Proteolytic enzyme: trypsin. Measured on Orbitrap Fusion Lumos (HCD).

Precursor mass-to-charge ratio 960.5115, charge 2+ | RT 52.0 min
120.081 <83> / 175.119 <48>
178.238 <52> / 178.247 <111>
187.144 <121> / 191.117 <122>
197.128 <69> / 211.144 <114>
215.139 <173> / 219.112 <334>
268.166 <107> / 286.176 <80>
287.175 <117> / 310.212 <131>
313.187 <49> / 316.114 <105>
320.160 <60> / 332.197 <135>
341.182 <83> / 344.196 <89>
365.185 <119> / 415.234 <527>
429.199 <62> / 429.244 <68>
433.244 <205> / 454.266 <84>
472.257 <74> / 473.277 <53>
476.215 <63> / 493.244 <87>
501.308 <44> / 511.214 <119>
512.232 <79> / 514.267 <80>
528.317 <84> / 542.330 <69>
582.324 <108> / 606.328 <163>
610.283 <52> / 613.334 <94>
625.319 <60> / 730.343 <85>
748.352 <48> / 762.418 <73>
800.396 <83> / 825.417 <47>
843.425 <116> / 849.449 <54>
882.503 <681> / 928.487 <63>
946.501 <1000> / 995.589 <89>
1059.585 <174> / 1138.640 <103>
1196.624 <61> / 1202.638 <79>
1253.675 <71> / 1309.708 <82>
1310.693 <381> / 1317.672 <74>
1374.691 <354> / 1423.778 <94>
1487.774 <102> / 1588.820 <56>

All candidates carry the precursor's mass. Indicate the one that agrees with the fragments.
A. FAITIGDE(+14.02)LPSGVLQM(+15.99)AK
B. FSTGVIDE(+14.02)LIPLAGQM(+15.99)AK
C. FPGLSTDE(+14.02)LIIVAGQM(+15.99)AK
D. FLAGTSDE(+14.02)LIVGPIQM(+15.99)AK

A. How many b and y ions does each candidate match? 15 for A, 2 for B, 3 for C and 5 for D.

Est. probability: 0.85
Fragment annotation: 365.185 is y3 | 493.244 is y4 | 606.328 is y5 | 762.418 is y7 | 849.449 is y8 | 946.501 is y9 | 1059.585 is y10 | 1202.638 is y11 | 1317.672 is y12 | 1374.691 is y13 | 1487.774 is y14 | 1588.820 is y15 | 219.112 is b2 | 332.197 is b3 | 433.244 is b4 | 429.244 is y4-CH4SO | 476.215 is y4-NH3 | 542.330 is y5-CH4SO | 882.503 is y9-CH4SO | 928.487 is y9-H2O | 995.589 is y10-CH4SO | 1138.640 is y11-CH4SO | 1253.675 is y12-CH4SO | 1310.693 is y13-CH4SO | 1423.778 is y14-CH4SO | 415.234 is b4-H2O | 528.317 is b5-H2O | 843.425 is b8-H2O | 191.117 is a2 | 187.144 is internal IT-CO | 197.128 is internal IT-H2O | 211.144 is internal LP | 215.139 is internal IT | 268.166 is internal AIT-H2O | 286.176 is internal AIT | 316.114 is internal GDE(+14.02) | 341.182 is internal PSGV | 429.199 is internal IGDE(+14.02) | 454.266 is internal PSGVL | 582.324 is internal PSGVLQ | 120.081 is F immonium